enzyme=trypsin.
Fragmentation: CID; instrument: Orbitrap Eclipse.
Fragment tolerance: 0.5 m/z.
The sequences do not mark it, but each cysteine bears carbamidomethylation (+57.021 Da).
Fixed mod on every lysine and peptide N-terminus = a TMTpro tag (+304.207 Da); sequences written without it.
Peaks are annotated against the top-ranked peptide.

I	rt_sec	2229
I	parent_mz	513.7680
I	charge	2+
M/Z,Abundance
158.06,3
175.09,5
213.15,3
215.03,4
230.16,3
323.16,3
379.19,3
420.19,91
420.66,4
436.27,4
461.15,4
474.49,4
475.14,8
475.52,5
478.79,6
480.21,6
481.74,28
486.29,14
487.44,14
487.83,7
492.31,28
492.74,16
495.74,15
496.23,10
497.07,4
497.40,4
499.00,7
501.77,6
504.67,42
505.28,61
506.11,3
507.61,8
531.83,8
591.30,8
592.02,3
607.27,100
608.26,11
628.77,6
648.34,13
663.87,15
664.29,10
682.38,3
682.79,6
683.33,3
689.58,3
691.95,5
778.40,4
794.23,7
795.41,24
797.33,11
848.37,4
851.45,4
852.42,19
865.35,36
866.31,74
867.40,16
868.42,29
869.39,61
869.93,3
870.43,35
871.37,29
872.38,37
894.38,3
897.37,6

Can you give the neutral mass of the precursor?
The neutral mass is 1025.521 Da, from (m/z − 1.00728) × 2.

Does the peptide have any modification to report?
No.

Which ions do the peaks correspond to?
175.09: y1 +R
379.19: y3 +FG
436.27: y4 +G
607.27: y6 +GN
420.19: b1 +D
591.30: b3 +GN
648.34: b4 +G
795.41: b5 +F
852.42: b6 +G
158.06: y1-17
215.03: y2-17
778.40: b5-17
504.67: p-18^2+
608.26: y6 isotope

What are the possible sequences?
{"DGNGFGR": 0.98}

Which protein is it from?
1,4-alpha-D-glucan glucanohydrolase (pulA, A0ABY3WQ01), residues 1617 to 1623; number of other genes with the same peptide: 1.

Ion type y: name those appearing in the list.
y1, y3, y4 and y6.

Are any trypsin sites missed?
The peptide contains none.

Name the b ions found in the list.
b1, b3, b4, b5 and b6.